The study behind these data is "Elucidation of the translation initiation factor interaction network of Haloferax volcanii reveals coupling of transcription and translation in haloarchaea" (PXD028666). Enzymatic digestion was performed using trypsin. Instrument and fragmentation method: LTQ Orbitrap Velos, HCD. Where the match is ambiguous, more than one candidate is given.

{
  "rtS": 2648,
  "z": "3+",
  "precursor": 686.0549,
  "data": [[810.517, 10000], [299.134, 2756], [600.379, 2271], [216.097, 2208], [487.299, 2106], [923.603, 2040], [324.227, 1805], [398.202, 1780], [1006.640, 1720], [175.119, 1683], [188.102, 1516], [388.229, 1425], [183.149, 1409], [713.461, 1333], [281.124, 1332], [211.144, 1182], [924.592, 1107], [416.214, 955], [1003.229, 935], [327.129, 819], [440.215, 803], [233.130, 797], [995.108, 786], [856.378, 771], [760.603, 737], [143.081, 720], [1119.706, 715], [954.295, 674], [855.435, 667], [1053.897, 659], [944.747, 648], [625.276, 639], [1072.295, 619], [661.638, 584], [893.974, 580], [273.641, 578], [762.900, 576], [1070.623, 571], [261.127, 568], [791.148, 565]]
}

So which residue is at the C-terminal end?
Arginine (R)

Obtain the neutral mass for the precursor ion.
The expression (m/z − 1.00728) × 3 evaluates to 2055.143 Da.

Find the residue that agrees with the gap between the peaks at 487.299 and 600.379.
Measured gap 113.080 versus residue mass 113.084: a match to leucine or isoleucine (L/I).

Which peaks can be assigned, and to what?
175.119 [y1], 388.229 [y4], 487.299 [y5], 600.379 [y6], 713.461 [y7], 810.517 [y8], 923.603 [y9], 1070.623 [y10], 216.097 [b2], 416.214 [b4], 1006.640 [y10-CH4SO], 299.134 [b3-H2O], 398.202 [b4-H2O], 188.102 [a2], 143.081 [int AA], 183.149 [int LP-CO], 211.144 [int LP], 233.130 [int IM(ox)-CO], 261.127 [int IM(ox)], 324.227 [int LPL]

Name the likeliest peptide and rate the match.
1. NTTVLGDATIM(ox)LPLLVAAAR 99%

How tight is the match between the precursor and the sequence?
The error is +1.5 ppm relative to the theoretical m/z of 686.0539.

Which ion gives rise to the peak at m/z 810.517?
What appears at m/z 810.517 is y8, namely the last 8 residues (PLLVAAAR), charge 1+.